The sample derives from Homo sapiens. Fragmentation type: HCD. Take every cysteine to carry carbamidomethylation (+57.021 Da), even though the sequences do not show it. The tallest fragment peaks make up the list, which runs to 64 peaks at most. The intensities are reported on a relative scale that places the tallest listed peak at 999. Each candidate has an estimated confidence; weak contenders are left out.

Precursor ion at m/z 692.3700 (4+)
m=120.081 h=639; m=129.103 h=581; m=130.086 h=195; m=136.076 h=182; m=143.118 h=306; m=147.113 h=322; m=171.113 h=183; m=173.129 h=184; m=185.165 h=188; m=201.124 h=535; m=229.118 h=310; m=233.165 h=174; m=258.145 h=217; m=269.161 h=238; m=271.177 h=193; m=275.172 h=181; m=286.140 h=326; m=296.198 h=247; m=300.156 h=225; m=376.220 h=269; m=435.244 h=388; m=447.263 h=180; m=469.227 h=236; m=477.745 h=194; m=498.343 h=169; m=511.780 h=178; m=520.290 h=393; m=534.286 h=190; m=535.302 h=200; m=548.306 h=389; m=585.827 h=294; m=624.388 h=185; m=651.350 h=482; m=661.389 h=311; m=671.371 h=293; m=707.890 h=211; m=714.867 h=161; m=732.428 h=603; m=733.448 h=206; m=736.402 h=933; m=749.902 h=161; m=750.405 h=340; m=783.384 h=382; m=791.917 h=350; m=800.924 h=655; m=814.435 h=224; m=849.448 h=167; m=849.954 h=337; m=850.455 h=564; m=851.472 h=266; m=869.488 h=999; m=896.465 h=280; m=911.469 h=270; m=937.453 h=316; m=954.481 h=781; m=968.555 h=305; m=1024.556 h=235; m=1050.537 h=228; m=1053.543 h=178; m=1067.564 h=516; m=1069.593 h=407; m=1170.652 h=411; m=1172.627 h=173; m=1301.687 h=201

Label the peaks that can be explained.
y1+ at 147.113 | y2+ at 275.172 | y3+ at 376.220 | y4+ at 447.263 | y5+ at 548.306 | y6+ at 661.389 | y7+ at 732.428 | y8+ at 869.488 | y8++ at 435.244 | y9+ at 968.555 | y10+ at 1069.593 | y10++ at 535.302 | y11+ at 1170.652 | y11++ at 585.827 | y12+ at 1301.687 | y12++ at 651.350 | y13++ at 707.890 | y14++ at 736.402 | y15++ at 800.924 | y16++ at 850.455 | b2+ at 271.177 | b8+ at 954.481 | b8++ at 477.745 | b9+ at 1067.564 | b9++ at 534.286 | b15++ at 849.448 | b19++ at 1053.543 | y1-H2O+ at 129.103 | y1-NH3+ at 130.086 | y2-NH3+ at 258.145 | y8-H2O+ at 851.472 | y15-H2O++ at 791.917 | b8-NH3+ at 937.453 | b8-NH3++ at 469.227 | b9-NH3+ at 1050.537 | internal-GI-CO at 143.118 | internal-GI at 171.113 | internal-TV-CO at 173.129 | internal-TV at 201.124 | internal-VE at 229.118 | internal-VEG at 286.140 | internal-EGL at 300.156 | imm(F) at 120.081 | b15++ isotope at 849.954

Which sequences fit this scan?
1. [+43.0058]-KVIHDNFGIVEGLMTTVHAITATQK, probability 99%